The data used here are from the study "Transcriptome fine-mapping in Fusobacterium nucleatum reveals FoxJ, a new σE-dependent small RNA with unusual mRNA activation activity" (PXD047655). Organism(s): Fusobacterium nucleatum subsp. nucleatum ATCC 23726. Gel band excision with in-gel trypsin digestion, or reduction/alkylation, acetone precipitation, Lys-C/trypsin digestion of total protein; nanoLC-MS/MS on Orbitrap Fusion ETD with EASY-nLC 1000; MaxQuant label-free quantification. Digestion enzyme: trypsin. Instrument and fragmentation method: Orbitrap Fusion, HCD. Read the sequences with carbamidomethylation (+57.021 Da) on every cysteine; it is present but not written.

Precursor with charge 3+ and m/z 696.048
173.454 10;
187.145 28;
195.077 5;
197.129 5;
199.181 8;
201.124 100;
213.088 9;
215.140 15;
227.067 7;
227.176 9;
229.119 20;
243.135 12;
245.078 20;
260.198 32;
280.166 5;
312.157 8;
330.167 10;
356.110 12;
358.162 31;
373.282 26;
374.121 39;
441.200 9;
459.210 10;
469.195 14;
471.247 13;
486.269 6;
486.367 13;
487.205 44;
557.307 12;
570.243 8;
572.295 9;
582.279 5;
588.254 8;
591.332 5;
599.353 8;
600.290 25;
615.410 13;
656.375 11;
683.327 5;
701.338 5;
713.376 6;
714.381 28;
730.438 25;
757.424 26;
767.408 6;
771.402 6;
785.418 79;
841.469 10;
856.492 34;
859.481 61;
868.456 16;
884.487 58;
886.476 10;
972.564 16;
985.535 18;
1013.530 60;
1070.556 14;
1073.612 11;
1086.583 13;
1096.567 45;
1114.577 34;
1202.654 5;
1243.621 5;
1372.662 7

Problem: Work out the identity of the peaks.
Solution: 260.198 [y2], 373.282 [y3], 187.145 [y3(2+)], 486.367 [y4], 615.410 [y5], 730.438 [y6], 859.481 [y7], 972.564 [y8], 1073.612 [y9], 1202.654 [y10], 229.119 [b2], 330.167 [b3], 599.353 [b5], 714.381 [b6], 785.418 [b7], 884.487 [b8], 1013.530 [b9], 1114.577 [b10], 841.469 [y7-18], 312.157 [b3-18], 767.408 [b7-18], 1096.567 [b10-18], 201.124 [a2], 757.424 [a7], 856.492 [a8], 985.535 [a9], 1086.583 [a10], 197.129 [internal-IT-18], 199.181 [internal-II-28], 215.140 [internal-IT], 227.067 [internal-ED-18], 227.176 [internal-II], 243.135 [internal-IE], 245.078 [internal-ED], 356.110 [internal-EDE-18], 358.162 [internal-IED], 374.121 [internal-EDE], 459.210 [internal-TIED], 471.247 [internal-DEII], 486.269 [internal-TLRD], 487.205 [internal-IEDE]

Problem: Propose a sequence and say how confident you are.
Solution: DITLRDAVETIEDEIIIK (confident)

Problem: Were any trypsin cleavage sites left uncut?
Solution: It contains 1, located after R5.

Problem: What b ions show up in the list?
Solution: b2, b3, b5, b6, b7, b8, b9 and b10.